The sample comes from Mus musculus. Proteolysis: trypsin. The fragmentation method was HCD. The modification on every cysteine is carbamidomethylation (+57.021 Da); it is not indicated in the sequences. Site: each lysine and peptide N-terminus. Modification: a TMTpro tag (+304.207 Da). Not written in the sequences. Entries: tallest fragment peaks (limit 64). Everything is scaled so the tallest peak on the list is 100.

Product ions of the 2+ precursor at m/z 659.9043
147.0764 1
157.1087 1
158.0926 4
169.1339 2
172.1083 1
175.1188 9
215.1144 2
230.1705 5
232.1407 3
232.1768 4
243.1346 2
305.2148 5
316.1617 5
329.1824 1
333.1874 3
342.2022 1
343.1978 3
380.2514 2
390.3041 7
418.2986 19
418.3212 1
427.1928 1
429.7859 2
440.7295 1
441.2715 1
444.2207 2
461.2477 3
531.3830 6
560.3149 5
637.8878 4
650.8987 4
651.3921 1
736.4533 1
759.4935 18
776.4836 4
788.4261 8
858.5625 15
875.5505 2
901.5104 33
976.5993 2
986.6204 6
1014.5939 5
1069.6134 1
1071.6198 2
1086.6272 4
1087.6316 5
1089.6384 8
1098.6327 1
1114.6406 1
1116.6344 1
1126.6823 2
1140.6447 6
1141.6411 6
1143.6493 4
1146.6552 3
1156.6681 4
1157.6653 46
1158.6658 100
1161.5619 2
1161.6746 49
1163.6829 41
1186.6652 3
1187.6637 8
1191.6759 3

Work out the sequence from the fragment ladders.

Since the precursor at m/z 659.9043 has charge 2+, its neutral mass is 1317.794 Da.

Starting from water plus a proton (19.018), the y series reads from the C-terminus:
y1 175.1188: +156.1010 = R
y2 232.1407: +57.0219 = G
y3 333.1874: +101.0467 = T
y4 461.2477: +128.0603 = Q
y5 560.3149: +99.0672 = V
y7 788.4261: +228.1112 = perhaps D + L/I, or E + V, or M + P (order unknown)
y8 901.5104: +113.0843 = L/I
MH+ minus the last y ion: 417.29 = L/I with the terminal +304.21

Take a proton (1.007) as the start and read the b series from the N-terminus:
b1 418.2986: +417.2913 = L/I with the terminal +304.21
b2 531.3830: +113.0844 = L/I
b4 759.4935: +228.1105 = perhaps D + L/I, or E + V, or M + P (order unknown)
b5 858.5625: +99.0690 = V
b6 986.6204: +128.0579 = Q
Whole peptide (MH+, less water) minus the last b ion: 314.17 = a stretch that the mass alone does not identify

That gives LL<gap 228.1105>VQTGR; these steps do not settle the rest. Any L could be I.

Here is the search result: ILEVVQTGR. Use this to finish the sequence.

228.1105 = EV (calculated 228.111)
Calculated mass 1317.794 Da; observed 1317.794 Da.

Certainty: 99%
Matched peaks:
901.5104 y8
418.2986 b1
759.4935 b4
858.5625 b5
175.1188 y1
788.4261 y7
390.3041 a1
986.6204 b6
531.3830 b2
305.2148 intact tag
560.3149 y5
316.1617 y3-NH3
650.8987 precursor-H2O 2+
158.0926 y1-NH3
333.1874 y3
232.1407 y2
461.2477 y4
215.1144 y2-NH3
444.2207 y4-NH3
1126.6823 b8-H2O
651.3921 precursor-NH3 2+
329.1824 internal VQT
441.2715 internal LEVV
342.2022 internal LEV
157.1087 y1-H2O